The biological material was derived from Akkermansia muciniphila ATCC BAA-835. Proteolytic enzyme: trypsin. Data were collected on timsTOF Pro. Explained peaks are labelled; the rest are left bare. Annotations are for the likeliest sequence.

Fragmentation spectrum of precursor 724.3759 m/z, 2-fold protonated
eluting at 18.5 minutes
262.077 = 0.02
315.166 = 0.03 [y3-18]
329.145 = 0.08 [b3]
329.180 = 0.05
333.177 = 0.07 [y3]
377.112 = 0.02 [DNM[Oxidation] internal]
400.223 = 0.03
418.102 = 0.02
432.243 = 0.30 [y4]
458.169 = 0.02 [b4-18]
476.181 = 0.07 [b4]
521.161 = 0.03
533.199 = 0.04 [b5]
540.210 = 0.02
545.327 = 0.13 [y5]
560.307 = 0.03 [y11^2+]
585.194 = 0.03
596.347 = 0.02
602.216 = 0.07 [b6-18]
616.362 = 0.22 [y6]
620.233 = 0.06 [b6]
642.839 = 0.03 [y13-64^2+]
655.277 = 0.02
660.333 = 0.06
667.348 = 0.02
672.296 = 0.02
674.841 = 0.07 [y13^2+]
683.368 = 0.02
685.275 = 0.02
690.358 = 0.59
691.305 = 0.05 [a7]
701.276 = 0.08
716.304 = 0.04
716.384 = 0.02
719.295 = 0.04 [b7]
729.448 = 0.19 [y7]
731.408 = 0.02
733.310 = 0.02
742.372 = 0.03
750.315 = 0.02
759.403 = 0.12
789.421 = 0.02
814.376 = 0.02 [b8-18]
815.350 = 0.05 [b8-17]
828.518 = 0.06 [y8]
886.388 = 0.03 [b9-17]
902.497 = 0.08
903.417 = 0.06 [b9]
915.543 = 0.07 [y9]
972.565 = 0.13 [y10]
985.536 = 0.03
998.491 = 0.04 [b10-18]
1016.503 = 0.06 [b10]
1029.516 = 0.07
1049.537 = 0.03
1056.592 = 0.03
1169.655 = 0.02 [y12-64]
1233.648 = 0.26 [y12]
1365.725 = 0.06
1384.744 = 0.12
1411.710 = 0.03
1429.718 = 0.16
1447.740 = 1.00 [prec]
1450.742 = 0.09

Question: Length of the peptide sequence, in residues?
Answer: It has 14 residues.

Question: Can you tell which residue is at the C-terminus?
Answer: Lysine, written K.

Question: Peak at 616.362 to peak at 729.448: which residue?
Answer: A gap of 113.086 fits leucine or isoleucine (L/I), residue mass 113.084.

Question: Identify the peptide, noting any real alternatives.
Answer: VDNM[Oxidation]GSVIAIVEGK [firm]
Probable co-eluting peptide: TNLAM[Oxidation]LVPPASYR (2+, m/z 724.88): b3 329.180, b6 660.333, y6 690.358, b7 759.403, y7 789.421, y9 1049.537